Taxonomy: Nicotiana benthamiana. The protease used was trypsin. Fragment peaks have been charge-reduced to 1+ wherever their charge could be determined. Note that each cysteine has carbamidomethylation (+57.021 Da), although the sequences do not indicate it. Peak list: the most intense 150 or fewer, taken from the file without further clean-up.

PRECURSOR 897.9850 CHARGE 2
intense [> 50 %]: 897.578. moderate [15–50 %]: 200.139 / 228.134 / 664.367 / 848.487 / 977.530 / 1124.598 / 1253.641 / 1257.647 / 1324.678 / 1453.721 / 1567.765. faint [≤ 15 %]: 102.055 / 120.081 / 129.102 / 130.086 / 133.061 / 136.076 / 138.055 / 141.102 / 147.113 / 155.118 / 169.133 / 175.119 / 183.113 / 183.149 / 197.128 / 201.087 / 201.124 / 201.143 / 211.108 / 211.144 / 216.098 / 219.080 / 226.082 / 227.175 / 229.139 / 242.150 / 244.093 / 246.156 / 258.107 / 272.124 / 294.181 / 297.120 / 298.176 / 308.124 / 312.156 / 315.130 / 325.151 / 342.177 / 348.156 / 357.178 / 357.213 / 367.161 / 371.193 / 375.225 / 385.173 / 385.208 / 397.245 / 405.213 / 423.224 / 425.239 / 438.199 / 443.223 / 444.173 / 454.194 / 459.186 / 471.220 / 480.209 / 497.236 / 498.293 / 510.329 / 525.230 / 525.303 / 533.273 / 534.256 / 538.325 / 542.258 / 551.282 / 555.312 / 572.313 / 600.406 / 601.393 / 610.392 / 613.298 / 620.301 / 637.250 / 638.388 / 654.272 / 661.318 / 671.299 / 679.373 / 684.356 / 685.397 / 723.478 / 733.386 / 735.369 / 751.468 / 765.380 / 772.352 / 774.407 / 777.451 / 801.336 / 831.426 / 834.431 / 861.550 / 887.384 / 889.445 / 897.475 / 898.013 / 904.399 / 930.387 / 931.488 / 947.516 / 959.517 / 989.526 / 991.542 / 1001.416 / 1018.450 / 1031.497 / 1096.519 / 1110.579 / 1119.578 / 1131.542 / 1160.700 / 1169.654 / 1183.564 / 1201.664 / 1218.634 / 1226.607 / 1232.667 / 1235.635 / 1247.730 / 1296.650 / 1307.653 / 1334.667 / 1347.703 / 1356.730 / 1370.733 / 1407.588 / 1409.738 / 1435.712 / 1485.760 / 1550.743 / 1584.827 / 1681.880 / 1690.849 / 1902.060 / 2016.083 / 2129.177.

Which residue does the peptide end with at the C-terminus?
Residue: arginine (R).

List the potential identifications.
IPVDIFYLTLGTSEAR
Certainty: confident

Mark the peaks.
y11+ = 1257.647, y10+ = 1110.579, b4+ = 425.239, y8+ = 834.431, y13+ = 1485.760, y9+ = 947.516, y6+ = 620.301, a4+ = 397.245, y14+ = 1584.827, b2+ = 211.144, y15+ = 1681.880, F immonium = 120.081, y12+ = 1370.733, a5+ = 510.329, y7+ = 733.386, b5+ = 538.325, a2+ = 183.149, y1+ = 175.119, b6+ = 685.397, y2+ = 246.156, Y immonium = 136.076, E immonium = 102.055

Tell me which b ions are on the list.
b2, b4, b5 and b6.

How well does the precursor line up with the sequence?
That is an error of -0.5 ppm, since the calculated m/z is 897.9855.

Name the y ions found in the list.
y1, y2, y6, y7, y8, y9, y10, y11, y12, y13, y14 and y15.

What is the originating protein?
Sister chromatid cohesion protein PDS5 homolog B isoform X1 (LOC104231552, A0A1U7WZM7, Nicotiana sylvestris), residues 872 to 887 (not unique: other genes encoding it, 2).